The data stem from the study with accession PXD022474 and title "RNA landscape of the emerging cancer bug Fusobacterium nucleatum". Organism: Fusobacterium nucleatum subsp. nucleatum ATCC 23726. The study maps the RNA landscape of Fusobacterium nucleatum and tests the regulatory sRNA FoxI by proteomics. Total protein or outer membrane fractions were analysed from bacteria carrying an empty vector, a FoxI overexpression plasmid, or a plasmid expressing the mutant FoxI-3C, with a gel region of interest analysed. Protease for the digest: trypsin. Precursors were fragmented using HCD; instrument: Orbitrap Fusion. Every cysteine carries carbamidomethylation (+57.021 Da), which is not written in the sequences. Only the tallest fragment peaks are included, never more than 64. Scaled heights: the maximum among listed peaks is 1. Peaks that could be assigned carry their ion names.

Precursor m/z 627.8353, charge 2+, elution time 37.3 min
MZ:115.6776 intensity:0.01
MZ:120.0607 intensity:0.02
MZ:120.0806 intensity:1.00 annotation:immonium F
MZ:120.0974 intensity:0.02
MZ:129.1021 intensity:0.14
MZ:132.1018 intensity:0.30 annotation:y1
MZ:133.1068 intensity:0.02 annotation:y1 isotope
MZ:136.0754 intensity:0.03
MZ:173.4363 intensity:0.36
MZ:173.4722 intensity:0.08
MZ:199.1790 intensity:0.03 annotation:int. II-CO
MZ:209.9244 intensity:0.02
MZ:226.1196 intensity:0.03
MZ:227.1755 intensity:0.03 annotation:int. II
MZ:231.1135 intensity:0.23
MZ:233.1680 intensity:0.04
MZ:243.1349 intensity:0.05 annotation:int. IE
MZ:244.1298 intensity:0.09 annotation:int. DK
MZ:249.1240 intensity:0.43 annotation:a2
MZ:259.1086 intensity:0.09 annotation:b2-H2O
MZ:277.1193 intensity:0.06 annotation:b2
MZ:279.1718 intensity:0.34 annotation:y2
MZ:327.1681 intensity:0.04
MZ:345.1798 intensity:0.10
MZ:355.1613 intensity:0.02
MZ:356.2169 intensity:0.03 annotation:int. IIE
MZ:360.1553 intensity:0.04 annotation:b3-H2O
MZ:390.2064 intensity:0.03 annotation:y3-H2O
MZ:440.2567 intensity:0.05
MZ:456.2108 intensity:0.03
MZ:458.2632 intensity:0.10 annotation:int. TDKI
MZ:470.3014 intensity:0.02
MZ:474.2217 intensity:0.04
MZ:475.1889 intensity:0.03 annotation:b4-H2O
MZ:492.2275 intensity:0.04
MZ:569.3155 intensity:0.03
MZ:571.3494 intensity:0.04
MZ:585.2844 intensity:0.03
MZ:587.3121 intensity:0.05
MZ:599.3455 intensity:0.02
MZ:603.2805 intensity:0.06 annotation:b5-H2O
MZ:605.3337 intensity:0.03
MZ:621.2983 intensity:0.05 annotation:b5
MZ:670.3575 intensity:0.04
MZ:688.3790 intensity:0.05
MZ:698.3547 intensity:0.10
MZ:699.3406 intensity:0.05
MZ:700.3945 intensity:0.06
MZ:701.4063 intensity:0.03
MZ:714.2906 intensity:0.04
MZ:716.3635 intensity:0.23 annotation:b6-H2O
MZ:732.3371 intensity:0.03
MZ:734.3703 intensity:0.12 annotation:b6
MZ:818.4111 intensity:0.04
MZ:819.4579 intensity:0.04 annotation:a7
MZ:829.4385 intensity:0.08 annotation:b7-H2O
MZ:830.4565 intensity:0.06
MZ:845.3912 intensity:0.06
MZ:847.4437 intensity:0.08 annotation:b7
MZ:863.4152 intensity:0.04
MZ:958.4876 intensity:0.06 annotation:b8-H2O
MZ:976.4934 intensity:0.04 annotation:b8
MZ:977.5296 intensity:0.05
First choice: EFTDKIIEFL 99%
Mods: none; Molecular formula: C60H91N11O18; Monoisotopic mass: 1253.6544 Da; Precursor mass error: +1.3 ppm; Matched intensity: 61%; Order not fixed by the main ion series: E1-F2, T3-K5